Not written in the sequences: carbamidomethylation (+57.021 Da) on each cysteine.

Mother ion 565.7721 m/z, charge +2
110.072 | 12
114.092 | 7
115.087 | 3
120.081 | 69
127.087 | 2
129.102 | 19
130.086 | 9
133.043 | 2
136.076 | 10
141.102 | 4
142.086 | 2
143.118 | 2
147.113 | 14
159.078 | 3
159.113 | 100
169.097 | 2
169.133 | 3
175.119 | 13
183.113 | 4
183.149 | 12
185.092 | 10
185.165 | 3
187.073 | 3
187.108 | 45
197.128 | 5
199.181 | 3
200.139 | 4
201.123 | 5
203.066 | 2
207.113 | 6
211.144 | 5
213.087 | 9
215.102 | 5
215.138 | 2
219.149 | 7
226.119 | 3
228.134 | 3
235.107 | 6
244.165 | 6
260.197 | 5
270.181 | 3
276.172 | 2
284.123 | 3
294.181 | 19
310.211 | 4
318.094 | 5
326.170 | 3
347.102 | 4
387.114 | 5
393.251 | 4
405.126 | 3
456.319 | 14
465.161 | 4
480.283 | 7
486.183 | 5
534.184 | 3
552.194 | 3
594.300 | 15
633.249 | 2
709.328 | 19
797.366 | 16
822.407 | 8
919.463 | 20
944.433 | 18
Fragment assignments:
a2	159.11
immonium F	120.08
b2	187.11
y1-H2O	129.10
y2	294.18
y8	944.43
y7	797.37
y1	147.11
y1-NH3	130.09
y4	480.28
int(FS-CO)	207.11
int(FS)	235.11
int(SDD)	318.09
y3	393.25
int(FSDD)	465.16
int(SDDS)	405.13
b6-H2O	633.25
b2-H2O	169.10
y2-H2O	276.17
int(SD)	203.07
Best hit: SVFSDDSVFK, probability 99%
Modifications: none
Precursor mass error: +0.4 ppm
Cleavages seen: 6 of 9
Neutral mass: 1129.530 Da

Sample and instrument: The study's record names Spodoptera frugiperda and Trichoplusia ni. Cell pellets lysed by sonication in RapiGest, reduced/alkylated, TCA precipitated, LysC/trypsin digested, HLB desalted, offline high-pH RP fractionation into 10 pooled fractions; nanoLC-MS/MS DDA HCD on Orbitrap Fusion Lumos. Sample details: strain: Sf21; material: cells; extract: tryptic peptides, high pH reversed-phase prefractionated; method: MaxQuant Andromeda peak list, HCD FTMS. Protease: trypsin. Fragment peaks have been charge-reduced to 1+ wherever their charge could be determined.